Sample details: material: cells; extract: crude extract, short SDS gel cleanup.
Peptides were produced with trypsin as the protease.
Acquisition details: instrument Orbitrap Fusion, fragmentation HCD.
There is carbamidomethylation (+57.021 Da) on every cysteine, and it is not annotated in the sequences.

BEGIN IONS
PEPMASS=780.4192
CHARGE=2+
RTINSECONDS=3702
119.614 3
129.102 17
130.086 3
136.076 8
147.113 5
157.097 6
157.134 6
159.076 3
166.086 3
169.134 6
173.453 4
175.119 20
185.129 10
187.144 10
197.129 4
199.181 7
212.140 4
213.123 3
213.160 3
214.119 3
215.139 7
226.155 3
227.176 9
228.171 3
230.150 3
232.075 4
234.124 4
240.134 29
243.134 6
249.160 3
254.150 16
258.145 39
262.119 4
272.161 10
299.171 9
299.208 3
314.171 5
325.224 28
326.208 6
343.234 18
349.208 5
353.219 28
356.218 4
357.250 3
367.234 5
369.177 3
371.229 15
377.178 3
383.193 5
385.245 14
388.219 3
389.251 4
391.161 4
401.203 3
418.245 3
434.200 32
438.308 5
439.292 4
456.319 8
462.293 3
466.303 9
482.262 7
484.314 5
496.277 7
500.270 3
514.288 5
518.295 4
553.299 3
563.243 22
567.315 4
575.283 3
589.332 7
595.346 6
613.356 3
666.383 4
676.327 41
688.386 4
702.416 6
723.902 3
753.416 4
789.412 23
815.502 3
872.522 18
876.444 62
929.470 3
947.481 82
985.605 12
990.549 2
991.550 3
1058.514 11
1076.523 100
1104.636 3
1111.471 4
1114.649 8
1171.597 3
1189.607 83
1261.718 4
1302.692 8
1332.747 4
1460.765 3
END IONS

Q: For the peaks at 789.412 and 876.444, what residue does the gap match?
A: A difference of 87.032 is observed; it matches serine (S), residue mass 87.032.

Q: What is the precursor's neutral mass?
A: Neutral mass = 2 × (m/z − 1.00728) = 1558.824 Da.

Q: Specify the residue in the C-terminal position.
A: Arginine [R].

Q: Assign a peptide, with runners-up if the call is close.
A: VGTILEASILEGSDR
Confidence in the match: 0.99

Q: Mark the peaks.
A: 129.102 -> a2, 157.097 -> b2, 159.076 -> internal GT, 175.119 -> y1, 187.144 -> internal TI-CO, 197.129 -> internal TI-H2O, 199.181 -> internal IL-CO, 215.139 -> internal TI, 227.176 -> internal IL, 230.150 -> a3, 240.134 -> b3-H2O, 243.134 -> internal LE, 254.150 -> internal GTI-H2O, 258.145 -> b3, 272.161 -> internal GTI, 314.171 -> internal LEA, 343.234 -> a4, 353.219 -> b4-H2O, 356.218 -> internal ILE, 371.229 -> b4, 377.178 -> y3, 385.245 -> internal GTIL, 401.203 -> internal LEAS, 434.200 -> y4, 456.319 -> a5, 466.303 -> b5-H2O, 484.314 -> b5, 563.243 -> y5, 595.346 -> b6-H2O, 613.356 -> b6, 666.383 -> b7-H2O, 676.327 -> y6, 753.416 -> b8-H2O, 789.412 -> y7, 876.444 -> y8, 929.470 -> y9-H2O, 947.481 -> y9, 1058.514 -> y10-H2O, 1076.523 -> y10, 1171.597 -> y11-H2O, 1189.607 -> y11, 1302.692 -> y12, 1460.765 -> y14

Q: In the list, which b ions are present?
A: b2, b3, b4, b5 and b6.

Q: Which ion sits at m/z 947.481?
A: For m/z 947.481, the assignment is y9: the last 9 residues (ASILEGSDR), charge 1+.